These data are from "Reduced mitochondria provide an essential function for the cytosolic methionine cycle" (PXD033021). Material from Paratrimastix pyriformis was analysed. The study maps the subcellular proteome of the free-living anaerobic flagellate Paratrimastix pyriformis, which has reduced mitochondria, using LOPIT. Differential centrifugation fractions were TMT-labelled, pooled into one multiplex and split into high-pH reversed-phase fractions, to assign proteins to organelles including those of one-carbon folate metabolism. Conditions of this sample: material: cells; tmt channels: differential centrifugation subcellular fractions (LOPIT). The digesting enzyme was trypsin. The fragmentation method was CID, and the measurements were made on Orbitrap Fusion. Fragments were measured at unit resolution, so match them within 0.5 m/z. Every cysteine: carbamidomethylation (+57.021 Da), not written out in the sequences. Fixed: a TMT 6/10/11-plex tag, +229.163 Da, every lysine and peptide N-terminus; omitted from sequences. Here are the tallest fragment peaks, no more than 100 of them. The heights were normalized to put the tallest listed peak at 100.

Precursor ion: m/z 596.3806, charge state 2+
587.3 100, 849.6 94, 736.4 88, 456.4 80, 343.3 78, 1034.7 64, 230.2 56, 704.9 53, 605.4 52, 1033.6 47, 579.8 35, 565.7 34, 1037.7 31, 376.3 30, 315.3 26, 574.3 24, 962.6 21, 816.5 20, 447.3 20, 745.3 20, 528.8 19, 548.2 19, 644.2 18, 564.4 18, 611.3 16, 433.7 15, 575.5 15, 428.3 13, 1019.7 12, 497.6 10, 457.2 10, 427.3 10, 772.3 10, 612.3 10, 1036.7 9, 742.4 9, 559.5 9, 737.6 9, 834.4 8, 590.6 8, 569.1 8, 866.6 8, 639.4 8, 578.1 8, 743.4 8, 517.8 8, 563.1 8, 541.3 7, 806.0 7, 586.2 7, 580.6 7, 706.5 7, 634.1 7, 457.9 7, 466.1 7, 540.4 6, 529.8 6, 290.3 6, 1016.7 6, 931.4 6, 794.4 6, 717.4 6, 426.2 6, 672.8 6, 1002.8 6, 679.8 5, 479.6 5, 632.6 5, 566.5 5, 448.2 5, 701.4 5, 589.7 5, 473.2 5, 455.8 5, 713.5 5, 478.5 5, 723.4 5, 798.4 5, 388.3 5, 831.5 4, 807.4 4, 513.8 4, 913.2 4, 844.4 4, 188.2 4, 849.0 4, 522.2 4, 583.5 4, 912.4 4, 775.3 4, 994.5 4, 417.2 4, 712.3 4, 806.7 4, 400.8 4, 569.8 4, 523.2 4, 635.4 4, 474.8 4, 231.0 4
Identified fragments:
376.3: y1 +K
447.3: y2 +A
548.2: y3 +T
605.4: y4 +G
736.4: y5 +M
849.6: y6 +L
343.3: b1 +L
456.4: b2 +L
644.2: b4 +MG
745.3: b5 +T
816.5: b6 +A
831.5: y6-18
315.3: a1
428.3: a2
559.5: a3
448.2: y2 iso1
Top hit: LLMGTAK (99%)
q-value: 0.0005
Source protein: Growth hormone-regulated TBC protein 1 (PAPYR_4765, A0ABQ8UJ36)
Protein positions: 538-544
Taxon: Paratrimastix pyriformis
Measured neutral mass: 1190.747 Da
Order taken from the database: none